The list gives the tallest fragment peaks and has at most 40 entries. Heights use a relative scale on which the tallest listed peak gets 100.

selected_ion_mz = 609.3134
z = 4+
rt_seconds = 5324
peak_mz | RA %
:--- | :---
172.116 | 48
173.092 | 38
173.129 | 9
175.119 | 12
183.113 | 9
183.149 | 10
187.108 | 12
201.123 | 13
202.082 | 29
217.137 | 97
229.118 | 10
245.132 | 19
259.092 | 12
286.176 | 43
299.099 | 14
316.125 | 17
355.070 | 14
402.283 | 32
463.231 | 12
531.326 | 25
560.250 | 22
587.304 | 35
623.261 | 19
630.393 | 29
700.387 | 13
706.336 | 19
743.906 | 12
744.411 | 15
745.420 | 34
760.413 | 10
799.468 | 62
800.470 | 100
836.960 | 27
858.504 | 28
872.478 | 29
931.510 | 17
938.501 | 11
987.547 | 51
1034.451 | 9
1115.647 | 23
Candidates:
- MLSNNMASVEELKEIDVEVRK: 0.99
Precursor error: +0.1 ppm | Share of listed intensity explained: 53% | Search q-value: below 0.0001
Annotated peaks: 173.129 (int LS-CO); 183.113 (int LS-H2O); 187.108 (int SV); 201.123 (int LS); 202.082 (int SN); 217.137 (a2); 229.118 (int VE); 245.132 (b2); 259.092 (int EE); 316.125 (int SNN); 402.283 (y3); 531.326 (y4); 560.250 (b5); 630.393 (y5); 743.906 (y12(2+)); 744.411 (y12(2+) 13C); 745.420 (y6); 836.960 (y14(2+)); 858.504 (y7); 872.478 (y15(2+)); 987.547 (y8); 1115.647 (y9)

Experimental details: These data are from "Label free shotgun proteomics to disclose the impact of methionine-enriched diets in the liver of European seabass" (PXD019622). Sample organism: Dicentrarchus labrax. Digestion: trypsin. Run on Q Exactive.